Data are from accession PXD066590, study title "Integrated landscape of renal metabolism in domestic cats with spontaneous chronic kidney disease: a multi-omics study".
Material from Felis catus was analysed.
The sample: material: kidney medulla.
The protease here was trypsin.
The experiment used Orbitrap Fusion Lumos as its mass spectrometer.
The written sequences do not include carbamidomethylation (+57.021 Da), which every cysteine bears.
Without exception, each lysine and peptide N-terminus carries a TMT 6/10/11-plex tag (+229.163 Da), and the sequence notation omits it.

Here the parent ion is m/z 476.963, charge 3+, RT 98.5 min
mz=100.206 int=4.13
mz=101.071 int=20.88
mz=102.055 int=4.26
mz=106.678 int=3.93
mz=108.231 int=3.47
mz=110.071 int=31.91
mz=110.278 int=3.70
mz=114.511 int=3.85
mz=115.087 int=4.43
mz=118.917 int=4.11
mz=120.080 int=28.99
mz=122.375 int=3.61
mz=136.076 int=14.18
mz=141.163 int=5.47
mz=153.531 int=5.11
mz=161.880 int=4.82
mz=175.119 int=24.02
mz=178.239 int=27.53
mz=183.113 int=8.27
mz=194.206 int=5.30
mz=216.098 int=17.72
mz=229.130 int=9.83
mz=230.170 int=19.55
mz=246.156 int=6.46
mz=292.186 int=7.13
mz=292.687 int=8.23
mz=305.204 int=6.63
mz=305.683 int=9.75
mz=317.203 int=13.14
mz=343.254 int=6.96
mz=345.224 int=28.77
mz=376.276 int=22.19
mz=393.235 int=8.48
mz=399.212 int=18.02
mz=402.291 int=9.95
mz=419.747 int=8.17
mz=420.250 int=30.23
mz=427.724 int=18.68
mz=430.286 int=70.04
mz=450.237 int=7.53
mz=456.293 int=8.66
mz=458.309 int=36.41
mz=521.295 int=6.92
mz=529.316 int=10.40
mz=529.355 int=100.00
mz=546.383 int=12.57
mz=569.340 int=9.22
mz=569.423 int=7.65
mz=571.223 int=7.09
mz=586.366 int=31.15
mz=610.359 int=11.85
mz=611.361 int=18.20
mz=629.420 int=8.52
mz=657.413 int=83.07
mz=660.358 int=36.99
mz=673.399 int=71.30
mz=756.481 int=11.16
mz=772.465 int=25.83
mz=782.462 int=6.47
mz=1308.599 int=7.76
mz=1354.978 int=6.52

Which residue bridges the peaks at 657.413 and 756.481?
Taking the difference yields 99.068, in agreement with valine (V), residue mass 99.068.

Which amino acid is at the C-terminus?
The residue is arginine (R).

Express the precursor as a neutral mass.
From (m/z − 1.00728) × 3 we get 1427.867 Da.

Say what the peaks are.
mz,ion
175.119,y1
246.156,y2
345.224,y3
458.309,y4
586.366,y5
673.399,y6
772.465,y7
317.203,b1
430.286,b2
529.355,b3
657.413,b4
756.481,b5
229.130,y2-NH3
569.340,y5-NH3
402.291,a2
629.420,a4
216.098,int. SQ
101.071,immonium Q
230.170,whole tag

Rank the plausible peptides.
SLVQVSQIVAR (confident, 99%)